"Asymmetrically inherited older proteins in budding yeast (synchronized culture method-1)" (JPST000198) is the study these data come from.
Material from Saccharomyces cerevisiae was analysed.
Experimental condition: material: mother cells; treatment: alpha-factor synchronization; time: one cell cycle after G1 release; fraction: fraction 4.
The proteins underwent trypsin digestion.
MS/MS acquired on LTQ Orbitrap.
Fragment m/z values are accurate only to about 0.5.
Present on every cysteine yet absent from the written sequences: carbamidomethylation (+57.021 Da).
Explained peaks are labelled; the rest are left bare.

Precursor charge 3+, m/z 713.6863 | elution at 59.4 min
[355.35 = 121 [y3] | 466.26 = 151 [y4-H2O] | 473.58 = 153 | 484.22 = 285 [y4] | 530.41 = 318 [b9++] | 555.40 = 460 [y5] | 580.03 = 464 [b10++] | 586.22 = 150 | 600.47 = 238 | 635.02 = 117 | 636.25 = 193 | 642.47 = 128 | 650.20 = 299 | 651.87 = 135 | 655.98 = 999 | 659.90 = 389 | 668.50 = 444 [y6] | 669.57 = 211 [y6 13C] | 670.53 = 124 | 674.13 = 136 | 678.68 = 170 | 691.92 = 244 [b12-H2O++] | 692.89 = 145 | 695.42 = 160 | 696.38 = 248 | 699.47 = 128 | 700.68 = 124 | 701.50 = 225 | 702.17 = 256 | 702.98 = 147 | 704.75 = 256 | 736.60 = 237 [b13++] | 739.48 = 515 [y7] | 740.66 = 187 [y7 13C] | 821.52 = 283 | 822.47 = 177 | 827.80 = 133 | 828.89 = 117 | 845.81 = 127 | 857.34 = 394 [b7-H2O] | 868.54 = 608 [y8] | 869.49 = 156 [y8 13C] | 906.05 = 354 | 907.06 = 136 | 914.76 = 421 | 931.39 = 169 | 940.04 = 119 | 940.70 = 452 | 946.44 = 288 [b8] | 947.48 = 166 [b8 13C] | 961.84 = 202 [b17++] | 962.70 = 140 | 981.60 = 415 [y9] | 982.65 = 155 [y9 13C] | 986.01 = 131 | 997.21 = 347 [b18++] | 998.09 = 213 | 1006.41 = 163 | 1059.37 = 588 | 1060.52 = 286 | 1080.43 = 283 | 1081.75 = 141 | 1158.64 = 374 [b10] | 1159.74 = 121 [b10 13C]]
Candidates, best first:
  RADEENCAIVLEAIAEHAK	99%
PTMs: only the fixed ones | Explained intensity: 42% | Cleavages seen: 11 of 18 | Source protein: Uncharacterized protein YDR391C (YDR391C, Q04170) | Protein's organism: Saccharomyces cerevisiae